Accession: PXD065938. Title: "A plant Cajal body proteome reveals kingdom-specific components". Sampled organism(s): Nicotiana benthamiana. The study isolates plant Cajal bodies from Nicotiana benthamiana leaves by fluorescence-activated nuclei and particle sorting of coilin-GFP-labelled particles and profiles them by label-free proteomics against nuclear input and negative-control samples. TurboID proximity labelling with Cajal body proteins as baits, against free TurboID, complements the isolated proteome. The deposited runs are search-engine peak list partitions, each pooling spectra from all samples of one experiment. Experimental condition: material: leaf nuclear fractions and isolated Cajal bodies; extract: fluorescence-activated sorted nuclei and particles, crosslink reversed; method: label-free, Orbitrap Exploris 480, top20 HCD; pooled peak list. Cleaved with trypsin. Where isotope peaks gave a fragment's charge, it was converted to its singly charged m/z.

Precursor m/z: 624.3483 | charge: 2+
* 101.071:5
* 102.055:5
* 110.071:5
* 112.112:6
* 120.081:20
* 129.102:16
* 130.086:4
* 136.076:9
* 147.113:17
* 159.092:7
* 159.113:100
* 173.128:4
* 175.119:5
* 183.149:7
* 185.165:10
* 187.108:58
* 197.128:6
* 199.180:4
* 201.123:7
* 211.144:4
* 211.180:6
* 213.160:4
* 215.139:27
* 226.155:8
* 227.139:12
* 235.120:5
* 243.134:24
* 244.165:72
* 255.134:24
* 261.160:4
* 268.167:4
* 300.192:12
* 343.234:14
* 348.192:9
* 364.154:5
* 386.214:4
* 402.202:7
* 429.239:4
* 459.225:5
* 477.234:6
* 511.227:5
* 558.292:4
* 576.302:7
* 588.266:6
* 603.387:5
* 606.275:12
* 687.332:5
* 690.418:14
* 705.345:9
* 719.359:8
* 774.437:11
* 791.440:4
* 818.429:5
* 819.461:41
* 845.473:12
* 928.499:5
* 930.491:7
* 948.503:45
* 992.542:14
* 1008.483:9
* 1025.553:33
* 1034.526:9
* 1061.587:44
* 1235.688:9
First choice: SVLEESFLVPK - firm, 99%
Formula: C58H94N12O18 | Explained intensity: 67% | Backbone bonds with an ion: 8 of 10 | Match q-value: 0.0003 | Order not fixed by the main ion series: S1-V2, F7-L8
Peak annotations: y1 147.113, y2 244.165, y3 343.234, y5 603.387, y6 690.418, y7 819.461, y8 948.503, y9 1061.587, b2 187.108, b3 300.192, b4 429.239, y1-H2O 129.102, y1-NH3 130.086, y2-H2O 226.155, y2-NH3 227.139, y8-H2O 930.491, a2 159.113, VL-CO internal 185.165, VP internal 197.128, VL internal 213.160, LE-CO internal 215.139, LE internal 243.134, FL internal 261.160, SFL internal 348.192, ESFL internal 477.234, immonium E 102.055, immonium F 120.081